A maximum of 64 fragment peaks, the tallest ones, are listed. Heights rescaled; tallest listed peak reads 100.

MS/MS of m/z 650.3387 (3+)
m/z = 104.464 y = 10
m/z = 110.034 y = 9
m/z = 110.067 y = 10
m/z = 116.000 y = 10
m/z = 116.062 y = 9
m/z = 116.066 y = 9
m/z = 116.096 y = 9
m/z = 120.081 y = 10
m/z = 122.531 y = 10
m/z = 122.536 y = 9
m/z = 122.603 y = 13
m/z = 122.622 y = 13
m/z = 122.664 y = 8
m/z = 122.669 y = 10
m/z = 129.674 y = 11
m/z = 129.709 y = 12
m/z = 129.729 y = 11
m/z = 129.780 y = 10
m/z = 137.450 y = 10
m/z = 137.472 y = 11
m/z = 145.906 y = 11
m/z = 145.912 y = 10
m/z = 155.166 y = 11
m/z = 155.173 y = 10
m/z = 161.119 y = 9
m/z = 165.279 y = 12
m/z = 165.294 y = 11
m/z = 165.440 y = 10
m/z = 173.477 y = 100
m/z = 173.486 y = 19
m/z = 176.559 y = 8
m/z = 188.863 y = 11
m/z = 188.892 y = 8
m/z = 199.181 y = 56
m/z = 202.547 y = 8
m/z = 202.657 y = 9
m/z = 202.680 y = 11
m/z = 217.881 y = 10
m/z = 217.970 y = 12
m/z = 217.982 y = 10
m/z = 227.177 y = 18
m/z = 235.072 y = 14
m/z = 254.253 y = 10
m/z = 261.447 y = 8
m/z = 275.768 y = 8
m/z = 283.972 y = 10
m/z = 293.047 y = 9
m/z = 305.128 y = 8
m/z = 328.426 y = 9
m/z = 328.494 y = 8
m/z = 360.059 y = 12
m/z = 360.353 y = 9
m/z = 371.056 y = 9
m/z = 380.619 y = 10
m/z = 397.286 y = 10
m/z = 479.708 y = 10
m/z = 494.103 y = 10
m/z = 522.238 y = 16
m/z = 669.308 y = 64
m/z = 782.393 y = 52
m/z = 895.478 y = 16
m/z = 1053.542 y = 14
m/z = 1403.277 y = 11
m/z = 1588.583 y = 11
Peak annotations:
120.081 imm. F
199.181 a2
227.177 b2
522.238 y4
669.308 y5
782.393 y6
895.478 y7
1053.542 y9
Putative IDs:
* LLEIENPSSAIIFC(+57.02)NTK [90%]
Modified residues: carbamidomethylation on C14; Formula: C86H141N21O28S; Precursor error: -1.7 ppm; Intensity explained: 27%; Bond coverage: 6 of 16; Source protein: ATP-dependent RNA helicase, DEAD/DEAH box family (DVU_3088, Q726L8); Protein positions: 270-286

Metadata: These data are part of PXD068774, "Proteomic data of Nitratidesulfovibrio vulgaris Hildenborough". The sample was sourced from Nitratidesulfovibrio vulgaris str. Hildenborough. Sample details: strain: Hildenborough DSM 644; material: whole cell pellet; treatment: no sulfamethoxazole; dose: 0 µM; medium: hydrogen, acetate, sulfate; time: day 31, late stationary phase; extract: tryptic digest of crude extract. Proteins were cut into peptides with trypsin. MS instrument: Orbitrap Fusion | fragmentation: HCD.